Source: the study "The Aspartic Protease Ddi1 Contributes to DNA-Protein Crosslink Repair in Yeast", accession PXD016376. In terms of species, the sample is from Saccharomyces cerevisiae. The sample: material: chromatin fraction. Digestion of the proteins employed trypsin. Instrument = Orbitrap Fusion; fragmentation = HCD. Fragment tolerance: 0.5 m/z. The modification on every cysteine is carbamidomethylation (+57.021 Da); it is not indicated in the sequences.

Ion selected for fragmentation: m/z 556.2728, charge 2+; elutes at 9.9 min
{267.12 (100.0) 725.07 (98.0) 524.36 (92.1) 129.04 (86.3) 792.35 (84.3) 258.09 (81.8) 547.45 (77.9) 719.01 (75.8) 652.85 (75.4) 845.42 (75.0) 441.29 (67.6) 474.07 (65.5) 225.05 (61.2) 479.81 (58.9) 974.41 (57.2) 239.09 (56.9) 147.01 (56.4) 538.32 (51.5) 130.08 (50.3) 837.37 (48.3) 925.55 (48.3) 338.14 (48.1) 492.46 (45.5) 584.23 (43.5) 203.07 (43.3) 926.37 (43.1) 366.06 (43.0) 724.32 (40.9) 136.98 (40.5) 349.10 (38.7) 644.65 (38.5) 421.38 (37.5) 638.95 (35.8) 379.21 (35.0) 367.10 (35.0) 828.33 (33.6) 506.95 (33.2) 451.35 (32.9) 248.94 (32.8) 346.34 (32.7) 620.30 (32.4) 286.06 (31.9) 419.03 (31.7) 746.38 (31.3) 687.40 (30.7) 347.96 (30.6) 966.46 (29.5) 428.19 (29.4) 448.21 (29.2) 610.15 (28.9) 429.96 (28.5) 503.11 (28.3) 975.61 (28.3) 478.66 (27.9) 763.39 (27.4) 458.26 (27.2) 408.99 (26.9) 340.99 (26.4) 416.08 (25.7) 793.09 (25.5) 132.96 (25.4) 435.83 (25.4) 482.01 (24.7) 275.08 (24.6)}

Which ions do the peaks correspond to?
{"y1-H2O": 129.04, "y1": 147.01, "a2": 239.09, "b2": 267.12, "y2": 275.08, "a3": 338.14, "b3": 366.06, "precursor-H2O++": 547.45, "b5": 610.15, "b6": 724.32, "y6": 746.38, "b7": 837.37, "y7": 845.42, "y8": 974.41}

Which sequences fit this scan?
HEVEDNLQK - very strong

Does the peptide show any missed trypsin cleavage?
Count: 0.

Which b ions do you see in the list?
b2, b3, b5, b6 and b7.

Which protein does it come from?
Protein FDO1 (FDO1, P40214), residues 156 to 164.

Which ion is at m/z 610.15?
m/z 610.15 corresponds to b5, i.e. the first 5 residues (HEVED), charge 1+.